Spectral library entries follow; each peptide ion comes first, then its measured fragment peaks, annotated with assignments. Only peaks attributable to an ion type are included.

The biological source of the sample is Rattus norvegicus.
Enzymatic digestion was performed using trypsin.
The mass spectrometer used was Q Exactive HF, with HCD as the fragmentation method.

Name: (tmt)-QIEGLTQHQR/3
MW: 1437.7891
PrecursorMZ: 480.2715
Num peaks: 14
101.071 9 imm Q
102.056 32 imm E
110.072 13 imm H
112.087 14 imm R-NH3
158.093 26 y1-NH3
175.119 100 y1
230.170 47 tag ion
303.177 9 y2
358.230 10 b1
440.235 16 y3
471.316 9 b2
568.289 13 y4
657.379 26 b4
669.342 16 y5
Est. probability: 0.99

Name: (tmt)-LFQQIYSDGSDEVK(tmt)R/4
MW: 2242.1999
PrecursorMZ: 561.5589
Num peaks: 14
101.072 4 imm Q
102.055 16 imm E
120.081 100 imm F
136.076 8 imm Y
175.119 3 y1
230.170 15 tag ion
343.255 4 b1
490.326 7 b2
510.289 5 y7^2
567.805 2 y8^2
611.316 7 y9^2
618.379 7 b3
692.850 13 y10^2
746.444 8 b4
Est. probability: 0.99

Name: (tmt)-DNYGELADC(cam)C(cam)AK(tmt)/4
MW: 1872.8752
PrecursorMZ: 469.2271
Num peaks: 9
133.043 20 imm C(cam)
136.076 59 imm Y
230.171 43 tag ion
376.275 100 y1
447.312 47 y2
459.239 47 b2
607.348 13 y3
679.327 11 b4
808.369 23 b5
Est. probability: 0.99

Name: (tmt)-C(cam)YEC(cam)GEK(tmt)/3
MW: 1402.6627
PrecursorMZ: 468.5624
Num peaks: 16
102.056 59 imm E
133.043 48 imm C(cam)
136.076 62 imm Y
230.171 70 tag ion
244.159 8 y2-H2O^2
362.206 9 a1
376.276 100 y1
390.201 69 b1
487.306 7 y2-H2O
505.318 33 y2
525.273 13 a2
544.330 10 y3-H2O
553.265 66 b2
562.341 77 y3
682.308 55 b3
722.377 20 y4
Est. probability: 0.99

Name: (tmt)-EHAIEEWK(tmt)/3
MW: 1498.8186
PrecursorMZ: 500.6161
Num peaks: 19
102.056 26 imm E
110.072 63 imm H
159.091 26 imm W
230.170 52 tag ion
248.639 39 b2^2
273.172 19 y2-NH3^2
284.157 30 b3^2
340.703 8 b4^2
359.213 15 b1
376.276 100 y1
405.220 11 b5^2
496.272 65 b2
539.318 13 a3
562.355 44 y2
567.308 63 b3
673.385 11 y3-H2O
680.387 9 b4
691.399 26 y3
820.441 33 y4
Est. probability: 0.99